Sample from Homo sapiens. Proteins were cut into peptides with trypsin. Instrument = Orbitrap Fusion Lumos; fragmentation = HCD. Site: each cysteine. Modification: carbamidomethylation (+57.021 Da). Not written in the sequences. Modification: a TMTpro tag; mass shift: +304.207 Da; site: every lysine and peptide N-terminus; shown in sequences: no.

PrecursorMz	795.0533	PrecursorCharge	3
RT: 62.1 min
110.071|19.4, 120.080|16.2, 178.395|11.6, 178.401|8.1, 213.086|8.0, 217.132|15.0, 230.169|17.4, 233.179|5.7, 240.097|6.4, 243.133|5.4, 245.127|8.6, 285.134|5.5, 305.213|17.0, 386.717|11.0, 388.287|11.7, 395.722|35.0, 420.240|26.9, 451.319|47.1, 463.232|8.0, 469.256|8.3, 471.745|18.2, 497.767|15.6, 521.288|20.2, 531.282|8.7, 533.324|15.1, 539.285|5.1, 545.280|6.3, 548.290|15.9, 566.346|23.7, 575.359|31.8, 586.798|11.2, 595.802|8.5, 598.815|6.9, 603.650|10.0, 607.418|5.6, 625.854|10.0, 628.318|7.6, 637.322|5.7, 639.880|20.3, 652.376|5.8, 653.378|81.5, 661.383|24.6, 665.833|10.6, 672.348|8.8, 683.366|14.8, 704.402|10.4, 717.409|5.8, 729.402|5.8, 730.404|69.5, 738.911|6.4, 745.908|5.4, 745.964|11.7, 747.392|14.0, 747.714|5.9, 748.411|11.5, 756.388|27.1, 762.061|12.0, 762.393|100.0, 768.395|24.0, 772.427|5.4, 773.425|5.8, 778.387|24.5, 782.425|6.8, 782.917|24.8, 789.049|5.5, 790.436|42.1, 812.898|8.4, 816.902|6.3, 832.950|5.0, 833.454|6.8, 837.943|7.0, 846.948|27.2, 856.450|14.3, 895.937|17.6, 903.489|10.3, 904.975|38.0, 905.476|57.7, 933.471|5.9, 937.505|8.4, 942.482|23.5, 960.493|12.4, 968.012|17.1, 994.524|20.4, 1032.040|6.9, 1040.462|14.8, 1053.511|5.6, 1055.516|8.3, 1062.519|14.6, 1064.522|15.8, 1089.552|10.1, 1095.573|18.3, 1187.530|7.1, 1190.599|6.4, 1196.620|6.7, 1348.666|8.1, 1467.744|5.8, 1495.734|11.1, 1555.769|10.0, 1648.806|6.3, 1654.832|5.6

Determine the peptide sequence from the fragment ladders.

Precursor record: m/z 795.0533 | charge 3+ | neutral mass 2382.138 Da.

y series, reading in from the C-terminus, initial value water plus a proton (19.018):
y1 451.319: +432.301 = K(+304.21)
y2 566.346: +115.027 = D
y3 653.378: +87.032 = S
y4 790.436: +137.058 = H
y5 937.505: +147.069 = F
y6 994.524: +57.019 = G
y7 1095.573: +101.049 = T
y8 1196.620: +101.047 = T
y? 1555.769: +359.149 = a gap of unknown composition
Gap from the last y ion to MH+: 827.38 = a gap of unknown composition

Here is the b series, read from the N-terminus and starting from a proton (1.007):
b1 420.240: +419.233 = D with the terminal +304.21
b2 533.324: +113.084 = L/I
b3 661.383: +128.059 = Q
b? 1040.462: +379.079 = a gap of unknown composition
b? 1187.530: +147.068 = F

b 661.383 plus y 1555.769 differs from the neutral mass plus two protons by 167.00 = S(+79.97)
b 1040.462 plus y 1555.769 differs from the neutral mass plus two protons by 212.08 = a gap that may be D + P (this step gives no order)

So far the sequence reads DLQS[Phospho](212.08 Da)FTTGFHSDK, with masses in place of the unread parts. L = Leu or Ile.

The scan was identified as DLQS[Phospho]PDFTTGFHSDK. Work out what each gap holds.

- PD: calculated 212.080, observed 212.08
Its calculated mass is 2382.139 Da, and the precursor gives 2382.138.

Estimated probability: 99%
Peak assignments: {"imm H": 110.071, "imm F": 120.080, "internal-PD": 213.086, "internal-FH": 285.134, "intact tag": 305.213, "y4-H2O++": 386.717, "y4++": 395.722, "b1": 420.240, "y1": 451.319, "y5++": 469.256, "y6++": 497.767, "b2": 533.324, "y7-H2O++": 539.285, "y7++": 548.290, "y2": 566.346, "y8++": 598.815, "y3": 653.378, "b3": 661.383, "y9++": 672.348, "b4-H3PO4": 730.404, "p-H3PO4+++": 762.393, "y4-H2O": 772.427, "y11++": 778.387, "p-H2O+++": 789.049, "y4": 790.436, "y12-H3PO4++": 812.898, "b12-H3PO4++": 816.902, "y14-H3PO4++": 933.471, "y5": 937.505, "b6-H3PO4": 942.482, "y6": 994.524, "b6": 1040.462, "b7-H3PO4": 1089.552, "y7": 1095.573, "b7": 1187.530, "b8-H3PO4": 1190.599, "y8": 1196.620, "b10-H3PO4": 1348.666, "b11-H3PO4": 1495.734, "y11": 1555.769}